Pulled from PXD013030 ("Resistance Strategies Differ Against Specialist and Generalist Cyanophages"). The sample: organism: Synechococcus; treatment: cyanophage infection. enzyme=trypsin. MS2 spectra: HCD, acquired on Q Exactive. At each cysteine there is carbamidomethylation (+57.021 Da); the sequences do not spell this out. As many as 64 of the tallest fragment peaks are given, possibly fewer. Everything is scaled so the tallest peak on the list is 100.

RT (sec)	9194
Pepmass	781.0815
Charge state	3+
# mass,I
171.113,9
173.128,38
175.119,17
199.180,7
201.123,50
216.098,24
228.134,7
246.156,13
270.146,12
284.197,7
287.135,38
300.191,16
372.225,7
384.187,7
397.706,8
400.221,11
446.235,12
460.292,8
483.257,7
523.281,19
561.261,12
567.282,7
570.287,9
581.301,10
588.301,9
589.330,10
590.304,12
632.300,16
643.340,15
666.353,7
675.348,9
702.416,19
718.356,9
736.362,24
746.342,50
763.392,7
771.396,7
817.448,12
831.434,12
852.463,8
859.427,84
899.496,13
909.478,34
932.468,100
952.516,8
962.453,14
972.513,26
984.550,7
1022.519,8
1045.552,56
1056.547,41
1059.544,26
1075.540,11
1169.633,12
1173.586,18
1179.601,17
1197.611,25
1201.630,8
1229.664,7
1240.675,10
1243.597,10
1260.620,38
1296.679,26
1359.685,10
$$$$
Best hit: AVILTHSETSTGVIN(deam)DLETIAR (confidence 0.99)
Modifications: deamidation on N15
Molecular formula: C100H169N27O37
Matched intensity: 33%
Bonds covered: 12 of 21
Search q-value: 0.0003
Observed mass: 2340.223 Da
Residues whose order the peaks leave open: A1-V2, L4-T9, S10-G12, T19-I20
Annotation:
175.119 → y1 +R
246.156 → y2 +A
460.292 → y4 +TI
589.330 → y5 +E
702.416 → y6 +L
817.448 → y7 +D
932.468 → y8 +N(deam)
1045.552 → y9 +I
523.281 → y9++
171.113 → b2 +AV
284.197 → b3 +I
952.516 → b9
1197.611 → b12 +STG
1296.679 → b13 +V
400.221 → y7-H2O++
643.340 → y12-NH3++
1179.601 → b12-H2O
590.304 → b12-H2O++
1075.540 → b21-NH3++